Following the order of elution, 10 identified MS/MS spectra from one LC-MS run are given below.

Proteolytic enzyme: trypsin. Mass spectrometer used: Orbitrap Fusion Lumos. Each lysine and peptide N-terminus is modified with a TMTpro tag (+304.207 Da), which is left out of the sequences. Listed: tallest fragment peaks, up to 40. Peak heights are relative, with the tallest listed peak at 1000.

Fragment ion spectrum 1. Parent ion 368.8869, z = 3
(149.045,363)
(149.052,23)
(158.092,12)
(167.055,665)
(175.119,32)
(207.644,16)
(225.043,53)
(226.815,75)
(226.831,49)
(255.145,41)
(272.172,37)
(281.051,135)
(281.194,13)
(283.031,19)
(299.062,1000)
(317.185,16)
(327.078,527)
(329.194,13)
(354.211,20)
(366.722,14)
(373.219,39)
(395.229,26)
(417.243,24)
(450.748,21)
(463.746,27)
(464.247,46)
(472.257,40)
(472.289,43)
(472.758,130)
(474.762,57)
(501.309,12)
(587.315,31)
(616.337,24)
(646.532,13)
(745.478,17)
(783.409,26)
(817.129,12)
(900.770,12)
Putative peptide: GRDVTPR
Confidence: 0.90
Modified residues: only the fixed ones; Monoisotopic mass: 1103.6372 Da; Cleavages seen: 5 of 6
Fragment ions:
  158.09 y1-NH3
  175.12 y1
  255.15 y2-NH3
  272.17 y2
  317.19 b3^2
  366.72 b4^2
  373.22 y3
  417.24 b5^2
  472.29 y4
  501.31 b2-NH3
  587.32 y5
  616.34 b3-NH3

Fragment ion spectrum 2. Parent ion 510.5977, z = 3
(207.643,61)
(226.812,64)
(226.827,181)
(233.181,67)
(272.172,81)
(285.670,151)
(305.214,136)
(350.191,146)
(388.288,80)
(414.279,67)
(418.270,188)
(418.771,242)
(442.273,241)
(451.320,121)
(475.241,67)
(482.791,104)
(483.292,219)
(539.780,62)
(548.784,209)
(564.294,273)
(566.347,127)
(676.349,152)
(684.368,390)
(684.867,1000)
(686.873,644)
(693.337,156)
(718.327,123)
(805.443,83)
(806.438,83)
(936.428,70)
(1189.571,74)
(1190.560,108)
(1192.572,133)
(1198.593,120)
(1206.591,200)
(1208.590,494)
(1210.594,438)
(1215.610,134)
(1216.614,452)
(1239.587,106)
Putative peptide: HQEINEWNR
Confidence: 0.90
Modified residues: only the fixed ones; Monoisotopic mass: 1528.7707 Da; Cleavages seen: 5 of 8
Fragment ions:
  285.67 b2^2
  305.21 intact tag
  350.19 b3^2
  414.28 a1
  442.27 b1
  475.24 y3
  718.33 y5

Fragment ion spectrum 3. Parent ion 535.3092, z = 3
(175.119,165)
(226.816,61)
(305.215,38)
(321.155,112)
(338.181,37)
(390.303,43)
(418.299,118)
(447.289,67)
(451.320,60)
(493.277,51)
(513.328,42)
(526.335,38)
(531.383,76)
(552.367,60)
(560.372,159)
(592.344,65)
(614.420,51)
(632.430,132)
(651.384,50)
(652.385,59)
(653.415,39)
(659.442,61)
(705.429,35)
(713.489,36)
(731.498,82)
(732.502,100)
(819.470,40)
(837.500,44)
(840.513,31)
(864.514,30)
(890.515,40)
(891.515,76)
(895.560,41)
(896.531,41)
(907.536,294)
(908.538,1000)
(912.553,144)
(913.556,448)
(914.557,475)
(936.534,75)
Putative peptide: GMVLNYNGK
Confidence: 0.90
Modified residues: only the fixed ones; Monoisotopic mass: 1602.9049 Da; Cleavages seen: 5 of 8
Fragment ions:
  305.22 intact tag
  451.32 y1
  493.28 b2
  592.34 b3
  705.43 b4
  819.47 b5

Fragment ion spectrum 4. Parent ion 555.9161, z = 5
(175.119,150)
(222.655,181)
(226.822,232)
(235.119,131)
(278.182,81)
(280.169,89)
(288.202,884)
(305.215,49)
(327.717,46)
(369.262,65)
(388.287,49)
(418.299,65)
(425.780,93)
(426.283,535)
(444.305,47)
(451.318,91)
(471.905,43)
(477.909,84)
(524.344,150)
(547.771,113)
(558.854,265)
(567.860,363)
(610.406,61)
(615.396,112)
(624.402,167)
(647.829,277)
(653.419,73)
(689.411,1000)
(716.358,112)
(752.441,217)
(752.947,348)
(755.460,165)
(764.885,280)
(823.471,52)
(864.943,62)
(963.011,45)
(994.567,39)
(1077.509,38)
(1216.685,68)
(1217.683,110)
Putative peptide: KNPVSIPHTVWYADDIRR
Confidence: 0.99
Modified residues: only the fixed ones; Monoisotopic mass: 2774.5477 Da; Cleavages seen: 11 of 17
Fragment ions:
  175.12 y1
  222.66 y3^2
  235.12 internal PH
  280.17 y4^2
  305.22 intact tag
  369.26 b1^2
  426.28 b2^2
  444.31 y3
  477.91 y11^3
  524.34 b4^2
  547.77 y8^2
  558.85 b5-H2O^2
  567.86 b5^2
  615.40 b6-H2O^2
  624.40 b6^2
  647.83 y10^2
  716.36 y11^2
  764.89 y12^2
  864.94 y14^2
  963.01 y16^2
  1077.51 y8-NH3

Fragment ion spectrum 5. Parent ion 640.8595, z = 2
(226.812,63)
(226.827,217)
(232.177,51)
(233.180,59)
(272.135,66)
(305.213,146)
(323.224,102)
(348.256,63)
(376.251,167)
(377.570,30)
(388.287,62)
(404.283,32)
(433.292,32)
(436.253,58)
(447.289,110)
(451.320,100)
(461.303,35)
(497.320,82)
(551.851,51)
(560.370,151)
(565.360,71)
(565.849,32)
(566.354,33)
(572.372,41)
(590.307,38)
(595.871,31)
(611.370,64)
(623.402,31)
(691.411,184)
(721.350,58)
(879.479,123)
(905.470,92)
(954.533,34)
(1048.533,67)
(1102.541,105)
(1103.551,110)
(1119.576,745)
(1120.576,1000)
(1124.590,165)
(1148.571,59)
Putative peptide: AALMMGINR
Confidence: 0.99
Modified residues: only the fixed ones; Monoisotopic mass: 1279.7065 Da; Cleavages seen: 5 of 8
Fragment ions:
  272.14 y2-NH3
  305.21 intact tag
  348.26 a1
  376.25 b1
  447.29 b2
  560.37 b3
  590.31 y5
  691.41 b4
  721.35 y6
  879.48 b6
  905.47 y8

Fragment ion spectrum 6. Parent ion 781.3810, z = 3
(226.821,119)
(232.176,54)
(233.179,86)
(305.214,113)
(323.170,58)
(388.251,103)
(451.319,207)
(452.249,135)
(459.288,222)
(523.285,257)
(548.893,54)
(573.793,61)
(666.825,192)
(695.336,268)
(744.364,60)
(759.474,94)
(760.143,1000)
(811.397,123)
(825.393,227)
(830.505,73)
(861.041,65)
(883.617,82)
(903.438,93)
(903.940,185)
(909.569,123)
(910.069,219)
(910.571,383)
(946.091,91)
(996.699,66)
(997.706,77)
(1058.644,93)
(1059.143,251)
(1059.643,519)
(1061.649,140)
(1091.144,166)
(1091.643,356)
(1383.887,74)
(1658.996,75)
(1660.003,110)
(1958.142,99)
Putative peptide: DGNRDNAVADGPYVGVNASF
Confidence: 0.90
Modified residues: only the fixed ones; Monoisotopic mass: 2341.1259 Da; Cleavages seen: 5 of 19
Fragment ions:
  305.21 intact tag
  573.79 b8^2
  666.83 b10^2
  695.34 b11^2
  825.39 b13^2
  903.44 b15^2
  903.94 b15^2 isotope

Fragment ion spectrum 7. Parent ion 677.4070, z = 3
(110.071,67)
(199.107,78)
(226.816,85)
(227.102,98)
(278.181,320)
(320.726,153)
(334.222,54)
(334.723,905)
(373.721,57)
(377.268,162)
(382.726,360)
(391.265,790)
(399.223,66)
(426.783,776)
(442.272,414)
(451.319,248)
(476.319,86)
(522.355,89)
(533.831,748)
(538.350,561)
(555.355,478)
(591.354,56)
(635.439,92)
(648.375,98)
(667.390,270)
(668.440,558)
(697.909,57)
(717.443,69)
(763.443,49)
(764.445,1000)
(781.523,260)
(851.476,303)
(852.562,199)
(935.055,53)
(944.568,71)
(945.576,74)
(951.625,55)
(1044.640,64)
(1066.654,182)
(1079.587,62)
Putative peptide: HILIAVDLSPESK
Confidence: 0.99
Modified residues: only the fixed ones; Monoisotopic mass: 2029.2069 Da; Cleavages seen: 12 of 12
Fragment ions:
  110.07 imm. H
  199.11 internal PE-CO
  227.10 internal PE
  278.18 b2^2
  334.72 b3^2
  373.72 y4-H2O^2
  382.73 y4^2
  391.27 b4^2
  399.22 internal IAVD
  426.78 b5^2
  442.27 b1
  451.32 y1
  476.32 b6^2
  533.83 b7^2
  538.35 y2
  555.36 b2
  667.39 y3
  668.44 b3
  764.45 y4
  781.52 b4
  851.48 y5
  852.56 b5
  951.63 b6
  1066.65 b7
  1079.59 y7

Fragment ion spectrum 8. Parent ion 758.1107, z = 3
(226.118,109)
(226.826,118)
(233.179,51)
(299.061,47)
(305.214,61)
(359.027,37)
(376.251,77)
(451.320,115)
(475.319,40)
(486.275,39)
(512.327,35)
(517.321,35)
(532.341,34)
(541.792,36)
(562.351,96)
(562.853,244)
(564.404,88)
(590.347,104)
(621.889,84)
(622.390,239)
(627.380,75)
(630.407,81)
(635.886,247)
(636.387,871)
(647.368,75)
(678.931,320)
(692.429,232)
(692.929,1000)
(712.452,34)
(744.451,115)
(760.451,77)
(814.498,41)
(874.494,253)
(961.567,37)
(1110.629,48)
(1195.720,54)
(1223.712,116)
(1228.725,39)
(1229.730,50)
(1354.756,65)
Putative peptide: QVDINPQIVFSYIK
Confidence: 0.90
Modified residues: only the fixed ones; Monoisotopic mass: 2271.3124 Da; Cleavages seen: 8 of 13
Fragment ions:
  305.21 intact tag
  451.32 y1
  532.34 b2
  564.40 y2
  647.37 b3
  760.45 b4
  814.50 y4
  874.49 b5
  961.57 y5

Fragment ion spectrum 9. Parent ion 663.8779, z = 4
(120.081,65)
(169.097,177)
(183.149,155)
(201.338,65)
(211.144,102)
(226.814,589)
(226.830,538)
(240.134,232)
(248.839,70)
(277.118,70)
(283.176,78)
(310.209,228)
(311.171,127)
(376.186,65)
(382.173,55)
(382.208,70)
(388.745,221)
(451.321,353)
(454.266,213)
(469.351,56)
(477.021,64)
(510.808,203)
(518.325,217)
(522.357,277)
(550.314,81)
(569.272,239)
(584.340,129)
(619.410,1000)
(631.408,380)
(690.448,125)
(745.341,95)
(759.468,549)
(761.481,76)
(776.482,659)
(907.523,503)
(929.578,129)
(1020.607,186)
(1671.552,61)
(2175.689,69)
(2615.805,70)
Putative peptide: TGSLIMIFEVEGAAPAAAPAK
Confidence: 0.99
Modified residues: only the fixed ones; Monoisotopic mass: 2651.4854 Da; Cleavages seen: 10 of 20
Fragment ions:
  120.08 imm. F
  169.10 internal AP
  240.13 internal AAP
  277.12 internal FE
  310.21 y3^2
  311.17 internal AAPA
  376.19 internal FEV
  451.32 y1
  522.36 y2
  550.31 b3
  619.41 y3
  690.45 y4
  761.48 y5
  776.48 b5
  907.52 b6
  929.58 y7
  1020.61 b7

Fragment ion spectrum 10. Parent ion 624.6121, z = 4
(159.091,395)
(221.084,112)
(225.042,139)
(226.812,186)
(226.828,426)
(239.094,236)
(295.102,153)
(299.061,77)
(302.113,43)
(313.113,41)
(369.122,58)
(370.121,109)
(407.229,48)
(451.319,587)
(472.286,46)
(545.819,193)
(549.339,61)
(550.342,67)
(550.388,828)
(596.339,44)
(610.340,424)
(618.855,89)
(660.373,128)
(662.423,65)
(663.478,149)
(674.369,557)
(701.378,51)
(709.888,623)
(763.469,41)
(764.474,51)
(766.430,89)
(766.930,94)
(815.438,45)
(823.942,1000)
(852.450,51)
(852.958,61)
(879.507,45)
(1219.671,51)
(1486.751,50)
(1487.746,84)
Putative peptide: RQPVASFEQALDWLVK
Confidence: 0.99
Modified residues: only the fixed ones; Monoisotopic mass: 2494.4193 Da; Cleavages seen: 10 of 15
Fragment ions:
  159.09 imm. W
  302.11 internal DW
  451.32 y1
  472.29 b6^2
  545.82 b7^2
  550.39 y2
  610.34 b8^2
  663.48 y3
  674.37 b9^2
  701.38 b10-NH3^2
  709.89 b10^2
  766.43 b11^2
  766.93 b11^2 isotope
  815.44 b12-NH3^2
  823.94 b12^2
  1219.67 b8